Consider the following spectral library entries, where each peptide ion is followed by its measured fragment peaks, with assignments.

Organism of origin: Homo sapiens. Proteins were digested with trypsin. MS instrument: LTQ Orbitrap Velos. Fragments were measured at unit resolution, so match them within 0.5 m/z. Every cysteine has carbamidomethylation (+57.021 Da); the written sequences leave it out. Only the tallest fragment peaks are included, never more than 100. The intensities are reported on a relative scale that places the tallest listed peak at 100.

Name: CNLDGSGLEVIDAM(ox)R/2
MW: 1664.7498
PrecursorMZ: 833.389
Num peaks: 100
275.1 13 b2
369.3 26
388.2 17 b3
393.2 20 y3
444.3 27
453.2 16
456.3 28
503.2 20 b4
508.2 100 y4
509.3 11 y4 13C
543.4 8
552.3 9
557.4 9
621.3 86 y5
622.3 23 y5 13C
630.3 12 b6-17
653.4 12
656.5 12
669.4 17
681.4 9
686.4 16
687.2 9
688.0 10
696.4 12 y13(2+)
702.3 9 y6-18
719.2 13
720.4 58 y6
721.5 18 y6 13C
740.2 9
753.6 8 y14(2+)
754.6 9
758.8 8
764.5 13
767.3 9
769.6 14
772.3 13
778.7 17
779.5 29
782.3 13
785.5 25
786.4 9
787.6 14
789.2 27
789.8 9
791.0 14
792.8 31
794.0 9
796.7 19
797.5 22
798.4 50
799.3 18
800.4 27
801.4 28
802.6 21
806.0 25
807.0 12
849.4 69 y7
850.4 17 y7 13C
911.6 19
928.4 12 b9-18
929.3 19 b9-17
946.3 17 b9
947.6 9
962.6 32 y8
993.6 8
1001.6 9
1010.4 8
1012.5 19
1013.6 14
1019.5 70 y9
1020.6 34 y9 13C
1027.5 17 b10-18
1028.5 18
1029.5 14
1045.3 24 b10
1046.5 11 b10 13C
1106.5 22 y10
1113.6 33
1114.6 22
1122.7 9
1123.7 8
1140.3 17
1141.5 25 b11-17
1142.6 11 b11-17 13C
1145.5 10
1158.5 38 b11
1159.6 17 b11 13C
1163.5 48 y11
1164.6 26 y11 13C
1209.6 14
1212.5 42
1213.6 33
1214.8 12
1273.6 11 b12
1278.6 62 y12
1279.6 30 y12 13C
1296.7 30
1297.7 14
1391.7 18 y13
1392.7 8 y13 13C
Probability correct: 0.90

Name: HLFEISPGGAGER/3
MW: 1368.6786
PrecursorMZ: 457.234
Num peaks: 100
175.1 6 y1
186.1 6
197.1 11
199.0 11
201.1 6
226.1 14
245.1 6
262.1 33
265.2 7
273.6 13 y6(2+)
283.1 5
313.0 10
316.0 7
328.1 7
338.3 10
340.4 10
343.2 13
357.3 18
361.2 45 y3
362.4 7 y3 13C
363.9 11
369.2 7
370.1 7
377.7 20
380.8 8
383.1 33
386.3 79
395.1 11
397.4 6
398.5 7
399.3 8
403.4 18
404.3 6
405.5 8
409.1 6
411.0 9
412.6 55 b7(2+)
413.2 24
414.1 19
415.1 5
415.9 5
420.8 15
421.8 7
424.1 7
427.0 7
427.9 7
429.7 88
430.8 6
432.5 8 b8-18(2+) or y4
476.5 10
481.1 5
484.1 7
485.3 15
489.2 21 y5
494.4 19
496.5 22
498.2 12
499.3 13
505.3 7 b10(2+)
507.3 6
512.2 44
513.2 20
517.1 7
525.9 9
529.3 8
531.8 8
540.5 5
543.5 6
546.3 100 y6
547.2 14 y6 13C
549.5 8
551.6 24
552.5 8
553.6 5
554.9 20
555.9 13
556.8 5
560.2 7 y11(2+)
570.5 8
575.3 10
578.2 11
579.0 12
581.2 10
584.4 15
587.4 96
593.1 29
594.0 6
597.2 8
599.2 38
600.2 7
614.4 20
620.0 13
628.6 19
629.3 12
630.3 8
642.9 9
657.3 10
674.4 6
713.4 7
824.4 6 b7
Probability correct: 0.95

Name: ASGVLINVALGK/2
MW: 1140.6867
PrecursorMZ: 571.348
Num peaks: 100
198.1 6 b3-18
204.1 11 y2
245.2 4
269.2 6
270.1 4
287.2 20 a4
297.3 3
298.3 3
315.2 19 b4
317.2 18 y3
325.2 5
329.3 3
336.2 4
337.2 5
338.2 4
339.3 4
341.3 4
351.3 3
352.2 6
354.3 3
357.2 3
366.2 4
367.3 3
368.4 3
369.2 7
370.2 12 y4-18
371.1 3
381.3 3
382.4 3
383.2 10
384.2 7
388.3 13 y4
396.3 3
397.3 6
398.3 24
399.3 6
400.3 11 a5
410.3 6 b5-18
412.3 4
414.6 6
428.3 28 b5
429.3 5 b5 13C
439.2 3
455.4 3
457.3 4
465.4 3
470.3 4 y5-17
471.5 3
483.3 4
487.4 7 y5
492.5 12 y10(2+)
494.3 5
495.3 11
496.2 3
497.4 5
499.4 4
507.4 5
508.3 6
509.3 5
510.3 4
511.3 6
513.3 7
519.3 3
523.4 9 b6-18
524.3 4 b6-18 13C
525.4 9
526.4 4
527.4 6
532.2 3
535.4 28
536.4 13
537.3 4
539.4 3
541.2 31 b6
542.2 9 b6 13C
543.3 3
544.3 3
601.4 55 y6
602.4 10 y6 13C
619.8 5
638.3 3 b7-17
652.2 8
655.2 3
714.4 83 y7
715.5 29 y7 13C
736.6 3
754.5 8 b8
755.6 3 b8 13C
780.6 3
807.6 3
808.5 6 b9-17
825.6 15 b9
826.6 7 b9 13C
827.6 100 y8
828.5 39 y8 13C
926.7 4 y9
938.6 16 b10
939.6 10 b10 13C
983.6 13 y10
984.7 5 y10 13C
Probability correct: 0.99

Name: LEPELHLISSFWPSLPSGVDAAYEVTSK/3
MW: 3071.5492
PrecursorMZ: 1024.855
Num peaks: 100
434.3 4 y4
599.4 4
603.4 3
662.3 26 y13(2+)
662.9 8
682.4 4
688.6 3
703.4 3
706.0 5
709.5 3
718.0 8
719.3 4 b6
722.2 3
723.6 3
726.6 5
748.2 3
753.3 4
759.2 3
761.1 3
764.8 6
772.5 3
775.6 3
787.5 5
788.5 3
793.1 3
797.5 6 y7
802.2 10
806.6 4
811.1 39 y16(2+)
812.0 4
819.3 3
832.6 3 b7
843.8 3
852.4 9
857.7 10
861.9 7
866.6 18 b15-18(2+)
867.6 4
868.5 5 y8
872.7 4
875.8 14 b15(2+)
877.5 3
890.5 3
904.2 10 y17(2+)
923.4 3
925.2 3
928.9 3
942.3 8
945.6 11 b8
946.7 4 b8 13C
947.7 5
958.7 5
960.7 2
969.7 5
972.2 4
979.9 3
981.6 10
983.5 9 y9
984.5 3 y9 13C
986.9 3
988.5 8
989.7 3
1046.5 3
1049.5 3
1082.5 3 y10
1083.8 3
1106.6 3
1110.7 4
1116.1 4
1130.6 4
1133.6 4
1139.6 4 y11
1141.7 4
1144.6 2
1162.8 4
1175.4 3
1210.7 3
1226.8 5
1227.7 3
1248.8 6
1249.7 7
1258.4 4
1266.8 6 b11
1267.7 3 b11 13C
1307.8 3
1320.8 5
1323.6 100 y13
1324.7 36 y13 13C
1325.7 5
1416.4 7
1452.7 24 b12
1453.8 19 b12 13C
1454.8 5
1489.8 3
1550.0 3 b13
1602.8 4
1620.8 10 y16
1621.9 5 y16 13C
1749.9 3 b15
1751.0 9
Probability correct: 0.99

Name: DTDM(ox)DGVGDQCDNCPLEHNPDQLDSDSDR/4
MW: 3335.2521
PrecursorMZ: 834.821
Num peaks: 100
461.3 7
576.1 13 b5-18
579.2 19 y5
580.3 13
632.2 9
633.5 9
676.1 22
694.3 60 y6
695.3 14 y6 13C
700.0 12
709.5 9
716.5 8
723.4 10
732.3 31
733.2 11
750.2 39 b7
751.2 20 b7 13C
760.4 26
764.5 9
771.7 8
777.3 12
781.6 7
788.6 11
789.3 10 y7-18 or b8-18
790.3 11 y7-17
794.7 11
795.7 10
798.5 18
799.6 11
800.5 48 b14(2+)
801.4 20
802.2 8
803.4 9
804.8 21
805.8 17
807.2 39 b8 or y7
808.4 25
844.4 18
845.7 10
850.3 7
851.3 17
852.3 10
857.1 15
857.9 10
860.7 24
861.8 19
863.3 60 y22(3+)
864.2 8
869.6 100 y15(2+)
872.5 10
876.0 28
876.9 29
882.0 73
891.1 24
905.7 10
909.5 16
914.6 8
915.6 19
920.4 7
927.1 16
928.2 14
931.2 9
932.3 12
935.4 23 y8
936.5 11 y8 13C
940.3 7
947.5 18
949.6 28 y16(2+)
953.7 12
970.4 17
978.6 8
982.7 11
988.2 7
991.3 13
992.0 7
1006.4 14 y17(2+)
1007.5 8
1031.4 10
1039.8 10
1047.0 7
1048.6 30
1049.4 16
1050.4 8
1055.9 7
1064.3 16
1086.8 13
1087.5 8
1090.8 7
1095.5 42 b19(2+)
1105.9 11
1141.5 10
1143.9 11 b20(2+) or y19(2+)
1148.8 16
1192.3 9
1201.4 9 b21(2+)
1256.7 15
1257.4 7
1265.6 32 y21(2+) or b22(2+)
1266.5 12
1322.2 11 b23(2+)
Probability correct: 0.99

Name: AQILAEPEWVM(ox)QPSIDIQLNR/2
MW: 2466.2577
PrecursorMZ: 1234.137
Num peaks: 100
402.2 4 y3
485.1 3
496.2 6
512.4 3
513.3 5 y4-17
515.1 8
530.3 3 y4
581.3 6
609.4 6 b6-17
626.3 15 b6
627.4 5 b6 13C
633.0 3
643.4 11 y5
689.3 3
758.4 28 y6
759.5 14 y6 13C
765.3 3
770.4 6
782.7 3
787.4 11
871.7 4
890.1 6
903.4 4
912.4 4
921.4 18 y15(2+)
922.2 24
958.5 5 y8
959.5 4 y8 13C
968.5 4
1020.5 5 b9-18
1021.7 8
1024.4 3
1037.6 5 y9-18
1038.6 12 b9
1039.5 8 b9 13C
1040.8 5
1050.5 4
1055.5 100 y9
1056.5 55 y9 13C
1057.6 7
1078.0 6 y18(2+)
1085.2 3
1091.1 4
1100.5 5
1111.6 4
1119.8 4
1137.7 8 b10
1138.6 17
1165.9 3
1166.7 18 y10-17
1167.7 6 y10-17 13C
1177.0 3
1183.7 24 y10
1193.6 3
1199.7 7
1202.3 17
1203.8 3
1266.7 5 b11-18
1267.6 4
1284.7 10 b11
1285.8 4 b11 13C
1314.6 4
1330.6 41 y11
1331.6 30 y11 13C
1332.7 9
1342.6 3
1350.0 4
1366.1 5
1395.7 5 b12-17
1397.2 4
1401.8 4
1412.7 27 b12
1413.7 23 b12 13C
1429.7 28 y12
1430.7 17 y12 13C
1431.7 11
1508.5 4
1615.8 6 y13
1617.0 21
1618.0 4
1691.8 5 b15-18
1692.8 11 b15-17
1710.0 16 b15
1710.8 5
1712.0 6
1746.7 3
1777.8 10
1780.1 6
1824.1 6
1824.8 7
1825.8 5
1826.8 4
1841.9 93 y15
1843.0 75 y15 13C
1843.9 29
1938.0 17 b17
1939.0 7 b17 13C
1954.9 4
1971.0 4 y16
1972.0 16
Probability correct: 0.99